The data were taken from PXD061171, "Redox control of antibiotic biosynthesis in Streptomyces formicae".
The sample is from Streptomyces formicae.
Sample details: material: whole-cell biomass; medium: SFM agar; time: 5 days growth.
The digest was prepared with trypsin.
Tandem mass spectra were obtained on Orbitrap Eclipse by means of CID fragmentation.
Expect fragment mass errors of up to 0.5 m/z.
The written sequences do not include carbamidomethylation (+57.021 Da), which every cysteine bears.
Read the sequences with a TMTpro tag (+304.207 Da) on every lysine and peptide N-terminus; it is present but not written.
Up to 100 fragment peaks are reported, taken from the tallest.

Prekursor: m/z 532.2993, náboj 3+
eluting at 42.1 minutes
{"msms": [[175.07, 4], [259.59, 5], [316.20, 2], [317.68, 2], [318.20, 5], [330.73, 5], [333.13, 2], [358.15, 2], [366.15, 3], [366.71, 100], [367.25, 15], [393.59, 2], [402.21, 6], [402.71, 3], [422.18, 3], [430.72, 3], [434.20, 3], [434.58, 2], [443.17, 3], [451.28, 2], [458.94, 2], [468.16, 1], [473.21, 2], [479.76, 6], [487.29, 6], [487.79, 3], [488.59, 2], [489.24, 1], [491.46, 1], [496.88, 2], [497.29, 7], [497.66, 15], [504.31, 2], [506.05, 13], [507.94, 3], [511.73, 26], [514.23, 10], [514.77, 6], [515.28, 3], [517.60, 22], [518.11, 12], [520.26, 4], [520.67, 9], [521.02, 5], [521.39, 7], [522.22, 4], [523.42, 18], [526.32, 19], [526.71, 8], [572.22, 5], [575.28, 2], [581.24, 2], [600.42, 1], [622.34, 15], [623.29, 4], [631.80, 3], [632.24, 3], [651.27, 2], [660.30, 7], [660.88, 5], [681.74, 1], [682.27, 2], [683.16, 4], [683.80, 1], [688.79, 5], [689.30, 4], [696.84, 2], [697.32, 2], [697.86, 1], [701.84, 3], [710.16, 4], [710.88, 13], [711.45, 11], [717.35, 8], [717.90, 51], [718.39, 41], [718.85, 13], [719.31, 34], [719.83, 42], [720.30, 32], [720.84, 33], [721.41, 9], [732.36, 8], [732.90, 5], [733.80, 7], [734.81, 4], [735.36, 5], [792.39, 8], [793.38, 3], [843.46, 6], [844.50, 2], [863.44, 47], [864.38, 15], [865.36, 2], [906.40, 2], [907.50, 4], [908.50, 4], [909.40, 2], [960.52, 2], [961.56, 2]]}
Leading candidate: GRVDAGLTSTGTR
Est. probability: 0.99
Chemical formula: C59[13C]7H116N20[15N]2O23 | Calculated monoisotopic mass: 1593.8759 Da | Precursor mass error: +0.1 ppm | Intensity explained: 30% | Bonds covered: 8 of 12 | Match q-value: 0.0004 | From protein: Lipoprotein (KY5_4663c, A0A291QDA6) | Position in protein: 139-151 | Species: Streptomyces formicae | Neutral mass: 1593.876 Da | Residues the ladder does not order: G1-R2, V3-D4, T10-T12
Assignments: 175.07 is y1 | 366.71 is b4 2+ | 434.20 is y4 | 518.11 is b2 | 521.39 is y5 | 526.32 is parent-H2O 3+ | 622.34 is y6 | 623.29 is y6 M+1 | 710.88 is b12 2+ | 732.36 is b4 | 735.36 is y7 | 792.39 is y8 | 793.38 is y8 M+1 | 863.44 is y9 | 864.38 is y9 M+1